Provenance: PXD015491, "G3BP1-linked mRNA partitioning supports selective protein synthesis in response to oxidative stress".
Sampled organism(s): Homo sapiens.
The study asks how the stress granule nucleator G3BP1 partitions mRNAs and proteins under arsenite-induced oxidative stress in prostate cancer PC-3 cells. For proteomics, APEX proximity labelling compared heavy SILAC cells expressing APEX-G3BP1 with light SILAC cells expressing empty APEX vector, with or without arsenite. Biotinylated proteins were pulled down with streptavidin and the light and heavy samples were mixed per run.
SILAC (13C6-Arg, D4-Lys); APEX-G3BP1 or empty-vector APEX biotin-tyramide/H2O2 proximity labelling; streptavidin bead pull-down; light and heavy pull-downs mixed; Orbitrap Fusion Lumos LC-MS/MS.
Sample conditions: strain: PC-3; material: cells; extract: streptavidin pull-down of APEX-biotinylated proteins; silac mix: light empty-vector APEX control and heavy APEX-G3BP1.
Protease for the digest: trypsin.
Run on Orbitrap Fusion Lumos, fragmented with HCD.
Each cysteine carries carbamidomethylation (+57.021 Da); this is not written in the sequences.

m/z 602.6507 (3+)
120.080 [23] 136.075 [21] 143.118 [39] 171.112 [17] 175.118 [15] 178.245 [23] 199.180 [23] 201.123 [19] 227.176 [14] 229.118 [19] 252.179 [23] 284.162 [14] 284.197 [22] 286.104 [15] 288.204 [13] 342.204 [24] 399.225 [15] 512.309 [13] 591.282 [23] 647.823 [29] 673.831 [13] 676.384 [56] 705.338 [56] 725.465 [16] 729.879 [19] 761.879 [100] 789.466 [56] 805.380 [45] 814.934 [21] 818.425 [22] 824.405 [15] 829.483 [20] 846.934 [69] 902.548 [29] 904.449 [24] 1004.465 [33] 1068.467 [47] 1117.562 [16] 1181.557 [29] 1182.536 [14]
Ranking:
1. LGILDLLDEECK(+8)M(ox)PK(+8), probability 99%
Modifications: a heavy SILAC label on K12, oxidation on M13 and a heavy SILAC label on K15
Elemental formula: C65[13C]12H132N14[15N]4O26S2
Precursor mass error: +0.9 ppm
Bonds covered: 9 of 14
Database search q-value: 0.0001
Source protein: Unconventional myosin-Va (MYO5A, Q9Y4I1)
Stretches of unproven order: D8-E9, E10-M13, P14-K15
Peaks accounted for: 143.12 [a2], 171.11 [b2], 199.18 [IL-CO internal], 201.12 [LD-CO internal], 227.18 [IL internal], 229.12 [LD internal], 252.18 [y2], 284.20 [b3], 342.20 [ILD internal], 399.23 [GILD internal], 512.31 [b5], 591.28 [y9^2], 647.82 [y10^2], 705.34 [y11^2], 729.88 [y12-CH4SO^2], 761.88 [y12^2], 814.93 [y14-CH4SO^2], 818.43 [y13^2], 824.41 [y6], 846.93 [y14^2], 1068.47 [y8], 1117.56 [y9-CH4SO], 1181.56 [y9]